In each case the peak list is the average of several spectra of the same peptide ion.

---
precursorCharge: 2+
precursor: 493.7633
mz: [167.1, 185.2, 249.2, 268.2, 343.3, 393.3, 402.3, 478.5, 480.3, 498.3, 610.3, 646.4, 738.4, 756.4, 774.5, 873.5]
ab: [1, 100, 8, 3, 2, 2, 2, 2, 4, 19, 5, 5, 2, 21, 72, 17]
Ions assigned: 498.3 -> y4, 774.5 -> y6, 873.5 -> y7, 393.3 -> y3-H2O, 480.3 -> y4-H2O, 756.4 -> y6-H2O, 185.2 -> a2
Peptide candidates: {"LVEFSYTK": 0.90}
Modifications: none | Monoisotopic mass: 985.5120 Da | Share of listed intensity explained: 88%

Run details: The biological material was derived from Zea mays. Ion dissociation was performed by HCD. Fragment tolerance: 0.5 m/z.